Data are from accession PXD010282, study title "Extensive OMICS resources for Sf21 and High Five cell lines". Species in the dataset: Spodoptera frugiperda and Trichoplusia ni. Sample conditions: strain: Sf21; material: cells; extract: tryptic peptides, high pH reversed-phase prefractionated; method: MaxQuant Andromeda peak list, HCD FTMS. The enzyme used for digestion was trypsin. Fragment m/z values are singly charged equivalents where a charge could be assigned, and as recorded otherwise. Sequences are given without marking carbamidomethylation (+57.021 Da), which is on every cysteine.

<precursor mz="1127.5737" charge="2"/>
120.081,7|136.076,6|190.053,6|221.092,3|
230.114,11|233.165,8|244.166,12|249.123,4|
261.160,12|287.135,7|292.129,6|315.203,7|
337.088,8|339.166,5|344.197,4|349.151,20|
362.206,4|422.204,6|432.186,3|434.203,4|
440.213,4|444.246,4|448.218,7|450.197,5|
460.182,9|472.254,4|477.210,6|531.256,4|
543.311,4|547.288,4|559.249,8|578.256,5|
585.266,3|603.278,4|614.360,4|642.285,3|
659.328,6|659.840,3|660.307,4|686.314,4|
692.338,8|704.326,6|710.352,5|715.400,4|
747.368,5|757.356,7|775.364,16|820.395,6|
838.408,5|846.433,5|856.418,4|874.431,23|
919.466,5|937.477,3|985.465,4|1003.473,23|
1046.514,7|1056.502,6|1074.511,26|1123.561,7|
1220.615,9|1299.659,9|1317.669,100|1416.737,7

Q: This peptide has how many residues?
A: Residues: 21.

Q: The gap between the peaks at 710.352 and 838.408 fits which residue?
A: The observed gap, 128.056, agrees with the residue mass of glutamine (Q), 128.059.

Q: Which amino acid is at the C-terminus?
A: K, lysine.

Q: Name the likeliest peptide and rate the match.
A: LFTQGYQVPPGSTYTAVEAPK (high, 99%)

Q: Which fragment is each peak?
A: [(244.166, "y2"), (315.203, "y3"), (444.246, "y4"), (543.311, "y5"), (715.400, "y7"), (1123.561, "y11"), (1220.615, "y12"), (1317.669, "y13"), (1416.737, "y14"), (261.160, "b2"), (362.206, "b3"), (547.288, "b5"), (710.352, "b6"), (838.408, "b7"), (937.477, "b8"), (1299.659, "y13-18"), (874.431, "y17-17^2"), (344.197, "b3-18"), (472.254, "b4-18"), (692.338, "b6-18"), (820.395, "b7-18"), (919.466, "b8-18"), (233.165, "a2"), (221.092, "internal-GY"), (230.114, "internal-TQ"), (249.123, "internal-FT"), (287.135, "internal-TQG"), (292.129, "internal-YQ"), (339.166, "internal-PPGS"), (349.151, "internal-QGY"), (434.203, "internal-FTQG"), (440.213, "internal-PPGST"), (448.218, "internal-GYQV"), (450.197, "internal-TQGY"), (477.210, "internal-QGYQ"), (603.278, "internal-PPGSTY"), (120.081, "imm. F"), (136.076, "imm. Y")]

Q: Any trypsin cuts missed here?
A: None present.

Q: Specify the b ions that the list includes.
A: b2, b3, b5, b6, b7 and b8.

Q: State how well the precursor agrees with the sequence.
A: The computed m/z is 1127.5732; the error is therefore +0.5 ppm.

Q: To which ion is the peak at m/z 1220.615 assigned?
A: At m/z 1220.615 the ion is y12, which denotes the last 12 residues (PGSTYTAVEAPK), charge 1+.